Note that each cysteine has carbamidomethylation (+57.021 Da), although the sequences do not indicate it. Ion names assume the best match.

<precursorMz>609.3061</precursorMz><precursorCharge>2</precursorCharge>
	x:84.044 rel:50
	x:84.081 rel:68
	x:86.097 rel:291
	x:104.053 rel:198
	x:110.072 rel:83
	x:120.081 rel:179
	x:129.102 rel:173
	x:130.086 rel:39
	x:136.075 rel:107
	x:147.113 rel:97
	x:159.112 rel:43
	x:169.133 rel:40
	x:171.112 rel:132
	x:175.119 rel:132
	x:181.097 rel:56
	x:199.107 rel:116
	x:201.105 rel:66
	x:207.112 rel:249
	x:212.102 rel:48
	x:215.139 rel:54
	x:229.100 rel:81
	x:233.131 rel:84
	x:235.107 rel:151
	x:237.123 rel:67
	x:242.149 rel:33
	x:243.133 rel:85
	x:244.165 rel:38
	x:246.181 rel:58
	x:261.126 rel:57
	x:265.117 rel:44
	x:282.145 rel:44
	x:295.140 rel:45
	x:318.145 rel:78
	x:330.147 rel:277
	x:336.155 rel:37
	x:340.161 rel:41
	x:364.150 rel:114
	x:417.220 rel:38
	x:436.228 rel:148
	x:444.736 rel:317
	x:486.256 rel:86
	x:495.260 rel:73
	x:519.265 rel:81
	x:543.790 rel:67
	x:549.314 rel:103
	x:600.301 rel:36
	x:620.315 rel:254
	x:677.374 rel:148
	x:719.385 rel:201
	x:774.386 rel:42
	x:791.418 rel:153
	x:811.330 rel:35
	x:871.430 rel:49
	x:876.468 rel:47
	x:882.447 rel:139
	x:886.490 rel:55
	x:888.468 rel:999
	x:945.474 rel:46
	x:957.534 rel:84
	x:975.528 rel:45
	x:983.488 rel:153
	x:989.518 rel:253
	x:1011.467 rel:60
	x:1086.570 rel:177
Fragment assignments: y1 +R = 175.119, y3 +FN = 436.228, y4 +L = 549.314, y5 +Q = 677.374, y6 +N = 791.418, y7 +P = 888.468, y7^2+ = 444.736, y8 +T = 989.518, y8^2+ = 495.260, y9 +P = 1086.570, y9^2+ = 543.790, b2 +MP = 229.100, b3 +T = 330.147, y6-NH3 = 774.386, y7-NH3 = 871.430, y8-H2O^2+ = 486.256, a2 = 201.105, prec-H2O^2+ = 600.301, internal PT-CO = 171.112, internal PT-H2O = 181.097, internal PT = 199.107, internal PN = 212.102, internal QL = 242.149, internal PNQ = 340.161, immonium Q-NH3 = 84.044, immonium L/I = 86.097, immonium M = 104.053, immonium F = 120.081
Suggested sequence: MPTPNQLFNR
Confidence in the match: 99%
Modifications: none | Formula: C53H84N16O15S | Monoisotopic mass: 1216.6023 Da | Share of listed intensity explained: 58% | Bonds covered: 8 of 9 | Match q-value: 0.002 | Source protein: Malate synthase (SMACR_05223, A0A8S8ZTF3) | Protein positions: 386-395 | Measured neutral mass: 1216.598 Da | Peptide ends: one end was not made by the enzyme

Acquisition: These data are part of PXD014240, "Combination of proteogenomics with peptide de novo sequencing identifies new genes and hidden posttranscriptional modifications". The sample was prepared from Sordaria macrospora. The sample: strain: R19027 (wild type); genotype: wild type; genome: PRJNA391581; material: mycelium; time: 7 days; medium: BMM liquid medium; method: trypsin digestion, pH 8. The protease here was trypsin.